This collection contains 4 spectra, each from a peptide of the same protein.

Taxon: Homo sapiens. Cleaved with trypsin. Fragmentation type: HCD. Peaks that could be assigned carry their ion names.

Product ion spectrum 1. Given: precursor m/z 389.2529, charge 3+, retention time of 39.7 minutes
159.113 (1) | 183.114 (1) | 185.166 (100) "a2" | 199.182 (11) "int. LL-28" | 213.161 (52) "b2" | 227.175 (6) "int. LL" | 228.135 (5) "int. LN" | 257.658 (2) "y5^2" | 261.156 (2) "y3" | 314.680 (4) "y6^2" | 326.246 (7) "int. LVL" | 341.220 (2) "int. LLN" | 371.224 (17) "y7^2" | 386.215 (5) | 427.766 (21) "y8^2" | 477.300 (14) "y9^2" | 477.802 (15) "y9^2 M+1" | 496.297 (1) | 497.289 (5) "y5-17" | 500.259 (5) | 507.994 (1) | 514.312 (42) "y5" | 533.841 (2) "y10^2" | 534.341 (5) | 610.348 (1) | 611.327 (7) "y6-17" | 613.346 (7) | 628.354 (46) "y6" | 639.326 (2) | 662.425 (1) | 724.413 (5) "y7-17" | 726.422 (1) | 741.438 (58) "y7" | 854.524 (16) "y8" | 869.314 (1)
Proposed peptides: {"VLVLLNPRGGK": 0.99}

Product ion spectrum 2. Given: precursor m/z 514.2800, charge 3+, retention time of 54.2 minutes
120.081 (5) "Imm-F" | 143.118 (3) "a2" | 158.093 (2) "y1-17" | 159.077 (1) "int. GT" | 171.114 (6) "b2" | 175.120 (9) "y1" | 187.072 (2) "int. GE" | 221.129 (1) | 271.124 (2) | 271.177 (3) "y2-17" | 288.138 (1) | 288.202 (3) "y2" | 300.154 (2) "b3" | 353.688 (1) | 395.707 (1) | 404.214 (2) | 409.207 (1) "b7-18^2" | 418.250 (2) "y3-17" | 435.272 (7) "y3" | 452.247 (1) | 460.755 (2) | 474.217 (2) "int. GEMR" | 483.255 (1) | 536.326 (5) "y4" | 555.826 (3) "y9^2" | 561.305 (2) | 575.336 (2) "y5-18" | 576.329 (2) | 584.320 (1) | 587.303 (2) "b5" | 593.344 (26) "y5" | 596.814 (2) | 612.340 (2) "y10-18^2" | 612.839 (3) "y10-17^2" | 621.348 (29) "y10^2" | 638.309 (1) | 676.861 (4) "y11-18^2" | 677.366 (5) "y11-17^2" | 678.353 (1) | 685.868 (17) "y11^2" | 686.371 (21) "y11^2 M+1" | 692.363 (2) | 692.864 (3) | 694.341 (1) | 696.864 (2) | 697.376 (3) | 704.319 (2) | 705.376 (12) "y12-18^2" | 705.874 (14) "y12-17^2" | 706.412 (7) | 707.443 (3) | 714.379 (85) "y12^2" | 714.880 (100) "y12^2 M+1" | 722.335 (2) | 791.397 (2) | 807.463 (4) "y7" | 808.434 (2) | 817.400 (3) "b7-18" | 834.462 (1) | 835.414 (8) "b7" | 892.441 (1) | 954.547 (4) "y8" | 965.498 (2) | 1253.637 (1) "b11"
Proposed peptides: {"LGEMRFTLGTFLR": 0.90}

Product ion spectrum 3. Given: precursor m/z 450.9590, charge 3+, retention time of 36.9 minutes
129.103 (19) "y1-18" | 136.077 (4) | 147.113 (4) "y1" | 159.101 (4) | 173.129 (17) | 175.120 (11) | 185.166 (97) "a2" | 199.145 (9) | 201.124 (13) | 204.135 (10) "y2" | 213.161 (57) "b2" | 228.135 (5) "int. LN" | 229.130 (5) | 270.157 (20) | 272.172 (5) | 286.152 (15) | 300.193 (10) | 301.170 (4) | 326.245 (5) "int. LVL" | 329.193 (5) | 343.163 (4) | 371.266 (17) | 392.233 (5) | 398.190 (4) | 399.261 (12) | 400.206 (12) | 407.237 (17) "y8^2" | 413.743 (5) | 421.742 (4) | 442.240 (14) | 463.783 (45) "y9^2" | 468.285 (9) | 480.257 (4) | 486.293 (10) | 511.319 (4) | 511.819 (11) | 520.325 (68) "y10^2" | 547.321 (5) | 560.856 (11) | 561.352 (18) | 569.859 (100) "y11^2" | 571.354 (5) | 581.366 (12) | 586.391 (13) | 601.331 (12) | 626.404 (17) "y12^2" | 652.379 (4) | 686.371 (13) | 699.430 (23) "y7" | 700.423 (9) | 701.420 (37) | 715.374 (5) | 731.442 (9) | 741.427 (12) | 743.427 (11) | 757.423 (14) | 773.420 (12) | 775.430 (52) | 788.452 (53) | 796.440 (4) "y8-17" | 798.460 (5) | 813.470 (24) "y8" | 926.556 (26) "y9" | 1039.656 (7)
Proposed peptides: {"VLVLLNPRGGKGK": 0.99}

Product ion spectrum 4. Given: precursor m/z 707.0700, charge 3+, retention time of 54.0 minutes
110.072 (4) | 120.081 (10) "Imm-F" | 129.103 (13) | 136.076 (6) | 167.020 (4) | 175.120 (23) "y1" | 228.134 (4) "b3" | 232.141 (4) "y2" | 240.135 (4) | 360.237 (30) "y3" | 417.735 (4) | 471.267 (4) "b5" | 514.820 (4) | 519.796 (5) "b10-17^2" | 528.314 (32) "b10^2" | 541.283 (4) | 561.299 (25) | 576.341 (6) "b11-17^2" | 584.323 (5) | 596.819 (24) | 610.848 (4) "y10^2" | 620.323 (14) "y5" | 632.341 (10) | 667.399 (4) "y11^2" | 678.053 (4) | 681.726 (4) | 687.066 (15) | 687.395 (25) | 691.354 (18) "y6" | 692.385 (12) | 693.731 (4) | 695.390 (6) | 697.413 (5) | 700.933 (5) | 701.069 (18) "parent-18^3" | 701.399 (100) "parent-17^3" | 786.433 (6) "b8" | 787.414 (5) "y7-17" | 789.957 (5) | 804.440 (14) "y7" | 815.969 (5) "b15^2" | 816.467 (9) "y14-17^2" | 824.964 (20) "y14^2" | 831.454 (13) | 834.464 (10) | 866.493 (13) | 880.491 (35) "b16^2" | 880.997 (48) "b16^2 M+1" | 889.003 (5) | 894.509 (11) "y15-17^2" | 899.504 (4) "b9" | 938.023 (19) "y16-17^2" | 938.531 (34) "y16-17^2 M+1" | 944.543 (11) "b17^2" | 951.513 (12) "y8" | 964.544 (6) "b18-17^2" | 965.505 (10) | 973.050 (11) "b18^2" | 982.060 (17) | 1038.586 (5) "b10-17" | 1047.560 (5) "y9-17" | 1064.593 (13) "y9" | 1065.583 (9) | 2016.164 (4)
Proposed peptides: {"AGVSRAMLLRLFLAMEKGR": 0.90}

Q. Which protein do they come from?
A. Sphingosine kinase 1 (SPHK1, Q9NYA1).

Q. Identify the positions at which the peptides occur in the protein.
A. VLVLLNPRGGK (17-27), VLVLLNPRGGKGK (17-29), LGEMRFTLGTFLR (187-199), AGVSRAMLLRLFLAMEKGR (292-310).

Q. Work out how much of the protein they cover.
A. They account for 45 of the protein's 384 residues (12%).